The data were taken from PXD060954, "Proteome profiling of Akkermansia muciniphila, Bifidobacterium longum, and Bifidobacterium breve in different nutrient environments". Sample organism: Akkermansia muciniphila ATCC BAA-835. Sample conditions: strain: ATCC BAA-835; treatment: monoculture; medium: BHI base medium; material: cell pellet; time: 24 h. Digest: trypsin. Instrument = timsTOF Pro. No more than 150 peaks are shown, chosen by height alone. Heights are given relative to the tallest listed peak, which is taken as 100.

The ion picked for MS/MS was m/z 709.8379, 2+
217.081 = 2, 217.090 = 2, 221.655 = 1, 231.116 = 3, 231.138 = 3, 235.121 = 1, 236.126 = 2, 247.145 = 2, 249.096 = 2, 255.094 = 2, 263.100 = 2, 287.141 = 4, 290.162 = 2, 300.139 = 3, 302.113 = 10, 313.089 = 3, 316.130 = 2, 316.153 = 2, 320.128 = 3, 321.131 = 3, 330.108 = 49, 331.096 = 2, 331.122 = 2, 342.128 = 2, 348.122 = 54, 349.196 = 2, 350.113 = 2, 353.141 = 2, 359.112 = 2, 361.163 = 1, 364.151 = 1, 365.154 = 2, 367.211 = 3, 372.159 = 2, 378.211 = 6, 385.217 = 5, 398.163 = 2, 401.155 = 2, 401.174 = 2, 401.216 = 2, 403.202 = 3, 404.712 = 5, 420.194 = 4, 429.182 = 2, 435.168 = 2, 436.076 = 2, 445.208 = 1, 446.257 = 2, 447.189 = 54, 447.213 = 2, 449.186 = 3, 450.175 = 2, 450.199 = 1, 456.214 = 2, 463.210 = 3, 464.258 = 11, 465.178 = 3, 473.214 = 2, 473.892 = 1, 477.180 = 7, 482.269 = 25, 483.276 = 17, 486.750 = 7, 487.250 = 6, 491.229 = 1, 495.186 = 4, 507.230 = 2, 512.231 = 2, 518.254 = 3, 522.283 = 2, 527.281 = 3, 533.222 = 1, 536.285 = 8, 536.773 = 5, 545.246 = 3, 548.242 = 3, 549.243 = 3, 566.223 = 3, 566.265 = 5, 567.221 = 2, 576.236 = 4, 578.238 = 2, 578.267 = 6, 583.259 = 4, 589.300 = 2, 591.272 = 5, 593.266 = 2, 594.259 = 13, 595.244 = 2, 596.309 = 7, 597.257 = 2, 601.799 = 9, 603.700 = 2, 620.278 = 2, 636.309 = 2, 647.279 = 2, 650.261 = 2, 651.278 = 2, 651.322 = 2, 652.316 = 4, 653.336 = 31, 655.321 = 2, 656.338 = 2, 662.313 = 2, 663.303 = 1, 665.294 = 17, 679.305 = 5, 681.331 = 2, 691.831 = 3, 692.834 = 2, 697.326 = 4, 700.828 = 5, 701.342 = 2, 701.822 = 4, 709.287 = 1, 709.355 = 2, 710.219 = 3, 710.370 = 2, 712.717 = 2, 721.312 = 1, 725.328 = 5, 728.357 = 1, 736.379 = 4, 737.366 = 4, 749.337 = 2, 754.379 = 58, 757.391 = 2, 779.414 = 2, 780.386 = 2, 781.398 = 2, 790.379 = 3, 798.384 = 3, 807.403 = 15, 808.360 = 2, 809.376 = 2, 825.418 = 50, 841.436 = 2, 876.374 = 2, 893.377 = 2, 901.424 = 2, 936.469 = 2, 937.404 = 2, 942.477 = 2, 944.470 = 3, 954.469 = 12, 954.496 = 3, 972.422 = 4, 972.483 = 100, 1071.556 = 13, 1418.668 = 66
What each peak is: 972.483 = y9, 1418.668 = parent, 754.379 = y7, 348.122 = b3, 447.189 = b4, 825.418 = y8, 330.108 = b3-H2O, 653.336 = y6, 482.269 = y4, 665.294 = b6, 483.276 = y4 iso1, 807.403 = y8-H2O, 594.259 = b5, 1071.556 = y10, 954.469 = y9-H2O, 464.258 = y4-H2O, 601.799 = y11++, 536.285 = y10++, 596.309 = y5, 486.750 = y9++, 487.250 = y9++ iso1, 566.265 = a5, 700.828 = parent-H2O++, 385.217 = y3, 652.316 = y12++, 737.366 = y7-NH3, 576.236 = b5-H2O, 736.379 = y7-H2O, 367.211 = y3-H2O, 231.116 = MV internal, 231.138 = y2-NH3, 527.281 = y10-H2O++, 320.128 = a3, 636.309 = y6-NH3, 217.081 = b2, 429.182 = b4-H2O, 647.279 = b6-H2O, 937.404 = b9, 247.145 = VF internal
Shortlist:
#1 DTMVFATGNPHTK [0.99]
Modified residues: none | Formula: C61H95N17O20S | Intensity explained: 71% | Backbone bonds with an ion: 10 of 12 | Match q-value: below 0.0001 | From protein: Type-4 uracil-DNA glycosylase (Amuc_1116, B2UR57) | Position in protein: 125-137